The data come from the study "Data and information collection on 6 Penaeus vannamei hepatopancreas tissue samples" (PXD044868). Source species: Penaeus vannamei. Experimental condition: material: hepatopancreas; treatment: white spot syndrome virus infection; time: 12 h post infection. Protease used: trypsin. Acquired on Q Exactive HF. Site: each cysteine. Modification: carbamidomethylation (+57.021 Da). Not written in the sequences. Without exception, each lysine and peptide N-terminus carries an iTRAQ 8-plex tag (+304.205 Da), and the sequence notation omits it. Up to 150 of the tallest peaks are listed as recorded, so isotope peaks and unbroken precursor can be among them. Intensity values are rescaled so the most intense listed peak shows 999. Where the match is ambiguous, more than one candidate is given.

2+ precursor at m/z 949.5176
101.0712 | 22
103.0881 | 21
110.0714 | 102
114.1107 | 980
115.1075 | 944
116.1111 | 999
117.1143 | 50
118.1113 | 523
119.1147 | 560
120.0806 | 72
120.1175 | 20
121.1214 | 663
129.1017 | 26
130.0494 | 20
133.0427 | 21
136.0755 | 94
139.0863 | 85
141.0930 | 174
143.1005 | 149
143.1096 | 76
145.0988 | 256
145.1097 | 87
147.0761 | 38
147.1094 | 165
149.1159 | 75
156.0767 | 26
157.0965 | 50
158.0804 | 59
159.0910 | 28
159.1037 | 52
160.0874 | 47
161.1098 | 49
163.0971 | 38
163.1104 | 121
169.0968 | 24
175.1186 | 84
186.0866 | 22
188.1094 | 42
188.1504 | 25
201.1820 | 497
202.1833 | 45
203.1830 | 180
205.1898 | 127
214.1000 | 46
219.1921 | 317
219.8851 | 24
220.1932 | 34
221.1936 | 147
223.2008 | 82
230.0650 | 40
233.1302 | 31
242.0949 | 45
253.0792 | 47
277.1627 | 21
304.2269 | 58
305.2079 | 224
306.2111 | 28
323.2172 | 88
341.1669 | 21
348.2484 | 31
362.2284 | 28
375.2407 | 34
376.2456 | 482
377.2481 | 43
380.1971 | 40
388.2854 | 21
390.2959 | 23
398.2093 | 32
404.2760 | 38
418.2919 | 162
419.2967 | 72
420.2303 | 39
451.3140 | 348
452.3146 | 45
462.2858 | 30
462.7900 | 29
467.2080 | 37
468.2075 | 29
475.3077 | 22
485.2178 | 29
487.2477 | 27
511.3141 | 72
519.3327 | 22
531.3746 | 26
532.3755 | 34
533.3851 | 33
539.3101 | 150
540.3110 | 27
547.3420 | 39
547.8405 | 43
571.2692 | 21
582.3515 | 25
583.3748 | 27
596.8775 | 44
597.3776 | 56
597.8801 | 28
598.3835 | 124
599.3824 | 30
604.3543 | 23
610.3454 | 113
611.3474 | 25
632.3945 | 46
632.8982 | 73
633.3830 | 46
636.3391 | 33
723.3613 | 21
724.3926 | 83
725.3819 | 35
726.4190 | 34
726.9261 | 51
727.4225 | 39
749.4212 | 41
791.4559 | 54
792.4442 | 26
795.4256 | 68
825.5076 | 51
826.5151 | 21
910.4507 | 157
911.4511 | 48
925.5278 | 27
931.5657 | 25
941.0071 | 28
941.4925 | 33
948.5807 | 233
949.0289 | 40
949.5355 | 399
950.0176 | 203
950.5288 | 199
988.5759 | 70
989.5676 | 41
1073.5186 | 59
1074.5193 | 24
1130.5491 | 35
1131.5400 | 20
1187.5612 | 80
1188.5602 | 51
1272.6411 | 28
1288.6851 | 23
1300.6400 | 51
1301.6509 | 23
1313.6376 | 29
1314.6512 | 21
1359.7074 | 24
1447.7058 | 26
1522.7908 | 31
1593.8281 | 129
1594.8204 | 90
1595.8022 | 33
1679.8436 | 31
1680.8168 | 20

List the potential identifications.
1. AYANADYGGIFK	99%

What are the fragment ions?
116.1111,tag reporter
114.1107,tag reporter
115.1075,tag reporter
121.1214,tag reporter
119.1147,tag reporter
118.1113,tag reporter
376.2456,b1
451.3140,y1
910.4507,b6
539.3101,b2
598.3835,y2
610.3454,b3
136.0755,immonium Y
724.3926,b4
1187.5612,b9
511.3141,a2
988.5759,y6
795.4256,b5
1073.5186,b7
1188.5602,b9 isotope
1300.6400,b10
825.5076,y5
117.1143,tag reporter
911.4511,b6 isotope
452.3146,y1 isotope
377.2481,b1 isotope
1130.5491,b8
636.3391,y9-NH3++
348.2484,a1
1522.7908,y11
599.3824,y2 isotope
1272.6411,a10
941.0071,prec-NH3++
540.3110,b2 isotope
1447.7058,b11
582.3515,a3
611.3474,b3 isotope
1074.5193,b7 isotope
1359.7074,y10
1288.6851,y9
1301.6509,b10 isotope
826.5151,y5 isotope
120.1175,tag reporter